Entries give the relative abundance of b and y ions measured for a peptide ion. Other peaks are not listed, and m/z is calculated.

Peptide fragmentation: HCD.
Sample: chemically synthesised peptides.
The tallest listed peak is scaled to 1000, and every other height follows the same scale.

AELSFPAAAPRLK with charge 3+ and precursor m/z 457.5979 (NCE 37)
- 147.113/16 = y1
- 201.087/587 = b2
- 257.179/35 = y4(2+)
- 260.197/16 = y2
- 292.698/29 = y5(2+)
- 314.171/33 = b3
- 328.216/24 = y6(2+)
- 363.735/44 = y7(2+)
- 401.203/19 = b4
- 412.261/750 = y8(2+)
- 416.298/22 = y3
- 485.795/51 = y9(2+)
- 513.351/532 = y4
- 548.271/19 = b5
- 584.388/364 = y5
- 655.425/956 = y6
- 726.462/864 = y7
- 823.515/1000 = y8
- 970.583/43 = y9
- 1057.615/53 = y10

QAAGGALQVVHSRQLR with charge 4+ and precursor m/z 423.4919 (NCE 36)
- 175.119/322 = y1
- 200.103/59 = b2
- 266.156/50 = y6(3+)
- 271.140/10 = b3
- 288.203/39 = y2
- 328.162/58 = b4
- 330.201/104 = y5(2+)
- 385.183/53 = b5
- 398.730/351 = y6(2+)
- 416.262/81 = y3
- 448.265/518 = y7(2+)
- 456.220/127 = b6
- 497.799/976 = y8(2+)
- 561.828/1000 = y9(2+)
- 572.363/15 = y4
- 618.370/303 = y10(2+)
- 653.889/65 = y11(2+)
- 659.395/55 = y5
- 682.399/57 = y12(2+)
- 710.910/118 = y13(2+)
- 746.429/13 = y14(2+)
- 796.454/41 = y6

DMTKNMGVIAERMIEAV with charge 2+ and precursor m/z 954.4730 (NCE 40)
- 118.086/62 = y1
- 189.123/104 = y2
- 247.075/629 = b2
- 348.122/274 = b3
- 590.260/358 = b5
- 718.392/305 = y6
- 847.434/204 = y7
- 918.471/490 = y8
- 1031.555/552 = y9
- 1130.624/247 = y10
- 1187.645/1000 = y11
- 1318.686/584 = y12
- 1432.729/512 = y13

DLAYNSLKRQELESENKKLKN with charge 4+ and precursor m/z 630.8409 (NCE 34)
- 133.061/324 = y1
- 229.118/1000 = b2
- 251.671/10 = y4(2+)
- 261.156/266 = y2
- 300.155/291 = b3
- 315.719/19 = y5(2+)
- 372.740/63 = y6(2+)
- 374.240/105 = y3
- 480.777/78 = y8(2+)
- 502.335/95 = y4
- 539.297/17 = y13(3+)
- 545.299/21 = y9(2+)
- 581.995/21 = y14(3+)
- 601.841/25 = y10(2+)
- 619.690/20 = y15(3+)
- 630.978/18 = b16(3+)
- 648.701/96 = y16(3+)
- 666.362/17 = y11(2+)
- 686.715/204 = y17(3+)
- 716.375/21 = b18(3+)
- 716.383/21 = b12(2+)
- 730.391/36 = y12(2+)
- 741.069/305 = y18(3+)
- 754.069/36 = b19(3+)
- 764.748/518 = y19(3+)
- 796.768/13 = b20(3+)
- 808.442/20 = y13(2+)
- 872.489/46 = y14(2+)
- 929.031/22 = y15(2+)
- 960.547/79 = y8
- 972.547/87 = y16(2+)
- 1029.569/61 = y17(2+)
- 1089.590/23 = y9

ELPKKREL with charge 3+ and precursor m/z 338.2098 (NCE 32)
- 132.102/25 = y1
- 209.126/12 = y3(2+)
- 243.134/43 = b2
- 337.221/190 = y5(2+)
- 376.742/63 = b6(2+)
- 385.748/748 = y6(2+)
- 417.246/182 = y3
- 441.264/78 = b7(2+)
- 442.290/15 = y7(2+)
- 545.341/1000 = y4
- 673.436/955 = y5
- 770.488/43 = y6

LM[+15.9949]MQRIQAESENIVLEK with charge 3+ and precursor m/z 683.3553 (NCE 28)
- 147.113/93 = y1
- 261.127/176 = b2
- 276.155/55 = y2
- 338.667/62 = b5(2+)
- 389.239/116 = y3
- 395.209/15 = b6(2+)
- 459.238/115 = b7(2+)
- 488.308/82 = y4
- 494.757/63 = b8(2+)
- 559.278/26 = b9(2+)
- 601.392/18 = y5
- 602.794/19 = b10(2+)
- 676.327/25 = b5
- 715.435/62 = y6
- 724.337/96 = b12(2+)
- 764.920/69 = y13(2+)
- 780.879/60 = b13(2+)
- 789.411/60 = b6
- 828.949/143 = y14(2+)
- 844.477/80 = y7
- 894.470/1000 = y15(2+)
- 917.470/24 = b7
- 931.509/172 = y8
- 967.987/180 = y16(2+)
- 988.507/21 = b8
- 1060.552/87 = y9
- 1131.589/126 = y10
- 1259.648/16 = y11

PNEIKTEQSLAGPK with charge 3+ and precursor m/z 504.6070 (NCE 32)
- 147.113/354 = y1
- 212.103/240 = b2
- 244.166/388 = y2
- 301.187/281 = y3
- 341.146/254 = b3
- 372.224/232 = y4
- 406.711/89 = b7(2+)
- 454.230/152 = b4
- 485.308/148 = y5
- 529.796/297 = y10(2+)
- 572.340/321 = y6
- 586.338/368 = y11(2+)
- 650.859/161 = y12(2+)
- 683.372/151 = b6
- 700.399/343 = y7
- 707.880/1000 = y13(2+)
- 829.441/219 = y8
- 930.489/584 = y9
- 1058.584/169 = y10

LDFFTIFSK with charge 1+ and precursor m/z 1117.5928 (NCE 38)
- 147.113/346 = y1
- 229.118/918 = b2
- 234.145/1000 = y2
- 376.187/936 = b3
- 381.213/802 = y3
- 494.297/207 = y4
- 523.255/84 = b4
- 595.345/133 = y5
- 624.303/217 = b5

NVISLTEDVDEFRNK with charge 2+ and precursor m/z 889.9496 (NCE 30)
- 147.113/17 = y1
- 214.119/1000 = b2
- 261.156/40 = y2
- 327.203/351 = b3
- 414.235/163 = b4
- 417.257/62 = y3
- 454.235/4 = y7(2+)
- 511.749/5 = y8(2+)
- 527.319/28 = b5
- 564.325/153 = y4
- 576.270/14 = y9(2+)
- 626.794/71 = y10(2+)
- 628.366/34 = b6
- 683.336/80 = y11(2+)
- 693.368/233 = y5
- 726.852/280 = y12(2+)
- 783.394/442 = y13(2+)
- 808.395/194 = y6
- 832.928/40 = y14(2+)
- 872.436/44 = b8
- 907.463/242 = y7
- 1022.490/250 = y8
- 1086.531/5 = b10
- 1151.533/321 = y9
- 1252.580/651 = y10
- 1365.664/253 = y11
- 1452.697/778 = y12
- 1518.743/18 = b13
- 1565.781/275 = y13
- 1632.786/7 = b14